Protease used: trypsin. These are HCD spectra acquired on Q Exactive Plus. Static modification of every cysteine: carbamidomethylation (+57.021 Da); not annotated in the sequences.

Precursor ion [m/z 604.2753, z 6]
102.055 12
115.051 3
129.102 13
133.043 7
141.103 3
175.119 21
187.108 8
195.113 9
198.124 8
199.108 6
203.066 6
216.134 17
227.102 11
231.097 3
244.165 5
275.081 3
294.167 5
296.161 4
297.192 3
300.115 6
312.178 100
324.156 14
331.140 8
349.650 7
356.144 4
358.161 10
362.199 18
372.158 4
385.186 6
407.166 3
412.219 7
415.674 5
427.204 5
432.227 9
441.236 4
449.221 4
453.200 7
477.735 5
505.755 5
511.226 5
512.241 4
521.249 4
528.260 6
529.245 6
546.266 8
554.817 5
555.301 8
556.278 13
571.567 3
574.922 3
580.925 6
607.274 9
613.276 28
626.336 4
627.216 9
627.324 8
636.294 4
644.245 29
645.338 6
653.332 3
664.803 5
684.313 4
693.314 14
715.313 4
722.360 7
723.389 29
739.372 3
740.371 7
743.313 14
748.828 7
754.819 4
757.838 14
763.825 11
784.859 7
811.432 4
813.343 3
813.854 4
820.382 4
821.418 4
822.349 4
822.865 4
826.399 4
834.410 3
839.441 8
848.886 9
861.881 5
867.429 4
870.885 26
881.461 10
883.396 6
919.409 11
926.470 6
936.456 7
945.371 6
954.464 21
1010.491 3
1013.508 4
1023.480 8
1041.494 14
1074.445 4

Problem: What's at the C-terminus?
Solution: The residue is arginine (R).

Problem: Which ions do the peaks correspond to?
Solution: 175.119 y1 | 312.178 y2 | 427.204 y3 | 555.301 y4 | 626.336 y5 | 723.389 y6 | 362.199 y6++ | 881.461 y8 | 441.236 y8++ | 505.755 y9++ | 556.278 y10++ | 664.803 y12++ | 693.314 y13++ | 757.838 y14++ | 870.885 y16++ | 580.925 y16+++ | 919.409 y17++ | 613.276 y17+++ | 216.134 b2 | 644.245 b5 | 743.313 b6 | 372.158 b6++ | 415.674 b7++ | 945.371 b8 | 636.294 b11++ | 784.859 b14++ | 820.382 b15++ | 848.886 b16++ | 294.167 y2-H2O | 684.313 y13-H2O++ | 748.828 y14-H2O++ | 861.881 y16-H2O++ | 198.124 b2-H2O | 199.108 b2-NH3 | 432.227 b4-H3PO4 | 546.266 b5-H3PO4 | 627.216 b5-NH3 | 645.338 b6-H3PO4 | 407.166 b7-NH3++ | 883.396 b17-H2O++ | 715.313 a6 | 115.051 int(GG) | 187.108 int(VS) | 195.113 int(PP) | 203.066 int(SD) | 227.102 int(PE) | 231.097 int(TE) | 275.081 int(GGC) | 297.192 int(PAK) | 324.156 int(PPE) | 356.144 int(PEE) | 412.219 int(PAKD) | 453.200 int(PPEE) | 102.055 imm(E) | 133.043 imm(C(cam))

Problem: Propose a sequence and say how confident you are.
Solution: KSS(+79.97)FNVSDVARPEAAGSPPEEGGCTEGTPAKDHR
Match confidence: good
Close rivals: KS(+79.97)SFNVSDVARPEAAGSPPEEGGCTEGTPAKDHR, speculative